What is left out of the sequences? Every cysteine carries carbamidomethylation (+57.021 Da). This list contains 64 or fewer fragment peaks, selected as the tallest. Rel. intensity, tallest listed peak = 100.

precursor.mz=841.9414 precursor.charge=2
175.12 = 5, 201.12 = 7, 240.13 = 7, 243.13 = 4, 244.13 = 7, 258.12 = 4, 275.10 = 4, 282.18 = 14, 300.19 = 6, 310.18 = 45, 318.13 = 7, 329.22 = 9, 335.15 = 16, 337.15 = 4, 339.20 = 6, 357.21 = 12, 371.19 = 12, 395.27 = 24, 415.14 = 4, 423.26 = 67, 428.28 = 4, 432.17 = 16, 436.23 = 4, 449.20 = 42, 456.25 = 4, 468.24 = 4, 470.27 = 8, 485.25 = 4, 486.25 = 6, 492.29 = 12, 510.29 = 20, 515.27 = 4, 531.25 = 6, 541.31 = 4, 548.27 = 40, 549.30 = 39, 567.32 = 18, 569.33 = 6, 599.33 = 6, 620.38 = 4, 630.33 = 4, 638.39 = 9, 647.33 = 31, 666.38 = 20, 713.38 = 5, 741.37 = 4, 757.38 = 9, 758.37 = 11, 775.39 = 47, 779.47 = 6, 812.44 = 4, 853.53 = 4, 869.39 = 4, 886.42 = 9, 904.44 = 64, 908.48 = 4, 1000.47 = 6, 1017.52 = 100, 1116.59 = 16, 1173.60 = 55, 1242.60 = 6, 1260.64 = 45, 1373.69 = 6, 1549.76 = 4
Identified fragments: 1017.52 y8+, 423.26 b4+, 904.44 y7+, 1173.60 y10+, 775.39 y6+, 310.18 b3+, 1260.64 y11+, 449.20 y3+, 548.27 y4+, 549.30 b6-H2O+, 647.33 y5+, 395.27 a4+, 510.29 b5+, 666.38 b7+, 567.32 b6+, 432.17 y3-NH3+, 1116.59 y9+, 335.15 y2+, 282.18 a3+, 492.29 b5-H2O+, 371.19 int(LEQ), 758.37 y6-NH3+, 638.39 a7+, 886.42 y7-H2O+, 244.13 int(SGV), 201.12 int(LS), 779.47 b8+, 175.12 y1+, 243.13 int(LE)
Candidate: [Gln->pyro-Glu]-QVVLSGVLEQVVNCR
Estimated confidence: firm
Mods: cyclisation to pyroglutamate on the N-terminus
Formula: C72H123N21O23S
Calculated mass: 1681.8821 Da
Mass error: -8.3 ppm
Share of listed intensity explained: 81%
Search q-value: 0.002
Protein: Vacuolar protein sorting-associated protein 35 (VPS35, A0A671U9A4)
Position in protein: 242-256
Observed mass: 1681.868 Da
Order not fixed by the main ion series: Q1-V3

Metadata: The analysed material came from Sparus aurata. The sample: material: liver (pool of three fish); time: t1 (end of 4-week cooling to 11 °C); medium: experimental feed formulation; setting: recirculating aquaculture system tanks; extract: urea/thiourea/CHAPS protein extract, filter-aided tryptic digest. Proteolysis was carried out with trypsin. Acquisition instrument: Q-Tof Ultima.